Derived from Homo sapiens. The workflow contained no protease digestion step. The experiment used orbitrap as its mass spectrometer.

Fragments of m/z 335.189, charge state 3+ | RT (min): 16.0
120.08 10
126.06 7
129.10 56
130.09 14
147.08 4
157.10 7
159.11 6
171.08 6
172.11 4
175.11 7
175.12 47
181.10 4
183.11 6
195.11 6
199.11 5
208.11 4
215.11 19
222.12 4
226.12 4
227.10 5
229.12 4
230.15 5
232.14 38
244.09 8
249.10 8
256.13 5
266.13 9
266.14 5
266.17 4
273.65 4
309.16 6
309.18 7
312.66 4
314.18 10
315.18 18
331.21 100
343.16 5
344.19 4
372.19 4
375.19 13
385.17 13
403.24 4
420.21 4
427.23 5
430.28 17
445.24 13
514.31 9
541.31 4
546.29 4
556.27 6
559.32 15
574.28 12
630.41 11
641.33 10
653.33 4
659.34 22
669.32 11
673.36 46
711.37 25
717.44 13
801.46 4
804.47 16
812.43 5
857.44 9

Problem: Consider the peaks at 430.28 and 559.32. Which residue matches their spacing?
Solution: Gap 129.04: glutamate (E), residue mass 129.04.

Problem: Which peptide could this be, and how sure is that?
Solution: TTKNEVVGR, probability 99%

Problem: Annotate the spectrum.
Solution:
- 331.21: y3
- 175.12: y1
- 232.14: y2
- 215.11: y2-17
- 430.28: y4
- 559.32: y5
- 445.24: b4
- 574.28: b5
- 314.18: y3-17
- 244.09: internal NE
- 175.11: a2
- 157.10: b3-18^2+
- 556.27: b5-18
- 343.16: internal NEV
- 427.23: b4-18
- 230.15: internal TK
- 541.31: y5-18
- 546.29: a5
- 801.46: y7
- 344.19: internal TKN
- 229.12: internal EV
- 372.19: internal KNE

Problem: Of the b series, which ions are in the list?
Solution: b4 and b5.